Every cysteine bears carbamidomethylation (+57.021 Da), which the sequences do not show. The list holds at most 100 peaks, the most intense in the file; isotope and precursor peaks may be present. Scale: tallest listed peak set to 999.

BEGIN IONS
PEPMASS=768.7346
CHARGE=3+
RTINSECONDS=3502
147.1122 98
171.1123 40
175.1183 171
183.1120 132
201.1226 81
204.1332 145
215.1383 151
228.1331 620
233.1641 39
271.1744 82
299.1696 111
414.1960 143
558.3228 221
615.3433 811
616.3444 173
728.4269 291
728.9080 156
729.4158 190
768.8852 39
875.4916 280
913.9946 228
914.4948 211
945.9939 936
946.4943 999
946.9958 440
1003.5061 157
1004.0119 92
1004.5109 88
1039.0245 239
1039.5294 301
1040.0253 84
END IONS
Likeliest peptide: AGVADPNRPM[Oxidation]GSFLFLGPTGVGK [90%]
PTMs: oxidation on M10 | Monoisotopic mass: 2303.1732 Da | Order taken from the database: A1-V3, P6-L14, P18-V21
Fragment matches:
y1	147.11
internal-VA	171.11
y2	204.13
b3	228.13
a4	271.17
b4	299.17
b5	414.20
y6	558.32
y7	615.34
y7 iso1	616.34
y8	728.43
y9	875.49
y18-CH4SO²⁺	913.99
y18-CH4SO²⁺ iso1	914.49
y18²⁺	945.99
y18²⁺ iso1	946.49
y18²⁺ iso2	947.00
y19²⁺	1003.51
y19²⁺ iso1	1004.01
y19²⁺ iso2	1004.51
y20²⁺	1039.02
y20²⁺ iso1	1039.53
y20²⁺ iso2	1040.03

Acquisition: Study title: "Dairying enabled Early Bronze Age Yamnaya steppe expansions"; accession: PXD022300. Enzymatic digestion was performed using trypsin. Acquisition was done on Q Exactive HF.